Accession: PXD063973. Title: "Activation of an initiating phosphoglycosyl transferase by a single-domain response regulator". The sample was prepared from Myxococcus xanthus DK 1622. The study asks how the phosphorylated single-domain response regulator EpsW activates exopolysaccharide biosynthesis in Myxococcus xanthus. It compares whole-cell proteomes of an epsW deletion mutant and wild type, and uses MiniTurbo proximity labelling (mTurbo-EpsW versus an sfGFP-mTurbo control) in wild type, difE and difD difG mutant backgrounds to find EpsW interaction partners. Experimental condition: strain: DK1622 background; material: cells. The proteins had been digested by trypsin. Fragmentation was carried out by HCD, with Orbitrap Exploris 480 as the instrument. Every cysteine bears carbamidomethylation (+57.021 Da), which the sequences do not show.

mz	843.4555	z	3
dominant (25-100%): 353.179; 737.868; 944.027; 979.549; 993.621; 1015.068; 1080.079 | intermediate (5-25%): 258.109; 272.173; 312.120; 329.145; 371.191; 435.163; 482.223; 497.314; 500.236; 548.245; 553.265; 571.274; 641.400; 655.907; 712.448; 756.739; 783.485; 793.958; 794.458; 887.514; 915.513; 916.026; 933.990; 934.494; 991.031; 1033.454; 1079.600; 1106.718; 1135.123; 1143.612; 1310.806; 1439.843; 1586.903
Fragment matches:
993.621,y(9)
944.027,y(18)++
979.549,y(19)++
353.179,b(3)-H2O
1015.068,y(20)++
1310.806,y(12)
1079.600,y(21)++
482.223,b(4)-H2O
258.109,internal QE
272.173,y(2)
371.191,b(3)
1586.903,y(14)
794.458,y(14)++ isotope
793.958,y(14)++
1106.718,y(10)
329.145,internal QEA
497.314,y(9)++
553.265,b(5)-H2O
500.236,b(4)
915.513,y(17)++
712.448,y(6)
783.485,y(7)
1143.612,y(22)++
1439.843,y(13)
571.274,b(5)
1135.123,y(22)-NH3++
641.400,y(5)
655.907,y(12)++
Proposed sequence: EIQEAAGGSVFEGFLPLAAQLKPR, 0.99
PTMs: none
Calculated mass: 2527.3435 Da
Precursor error: +0.5 ppm
From protein: ATP-dependent helicase, DEAD/DEAH-box family (dedA, Q1D015)
Location: 413-436
Species: Myxococcus xanthus